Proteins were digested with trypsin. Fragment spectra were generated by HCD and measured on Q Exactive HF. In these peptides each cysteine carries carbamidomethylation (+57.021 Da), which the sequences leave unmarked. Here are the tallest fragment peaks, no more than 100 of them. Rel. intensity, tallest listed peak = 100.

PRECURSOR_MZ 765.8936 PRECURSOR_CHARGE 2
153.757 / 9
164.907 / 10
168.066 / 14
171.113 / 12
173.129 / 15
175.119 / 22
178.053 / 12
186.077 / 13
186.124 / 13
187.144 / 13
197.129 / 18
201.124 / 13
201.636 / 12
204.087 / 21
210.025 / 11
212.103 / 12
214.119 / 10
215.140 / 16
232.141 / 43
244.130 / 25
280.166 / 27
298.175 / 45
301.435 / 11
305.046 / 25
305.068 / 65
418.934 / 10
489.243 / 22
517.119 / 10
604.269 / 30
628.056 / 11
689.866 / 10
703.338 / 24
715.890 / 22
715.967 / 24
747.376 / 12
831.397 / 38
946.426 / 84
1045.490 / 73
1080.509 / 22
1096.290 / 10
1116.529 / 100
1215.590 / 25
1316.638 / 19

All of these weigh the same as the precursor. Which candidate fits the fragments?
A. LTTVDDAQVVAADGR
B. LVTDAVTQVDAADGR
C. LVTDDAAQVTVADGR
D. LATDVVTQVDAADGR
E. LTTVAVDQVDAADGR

Candidate E: LTTVAVDQVDAADGR. Matched b and y ion counts: 7 for A, 6 for B, 2 for C, 6 for D and 12 for E.

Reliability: high
Interpreted peaks:
171.113  int VA
173.129  int TV-CO
175.119  y1
187.144  a2
197.129  b2-H2O
201.124  int TV
215.140  b2
232.141  y2
298.175  b3-H2O
489.243  y5
604.269  y6
703.338  y7
831.397  y8
946.426  y9
1045.490  y10
1116.529  y11
1215.590  y12
1316.638  y13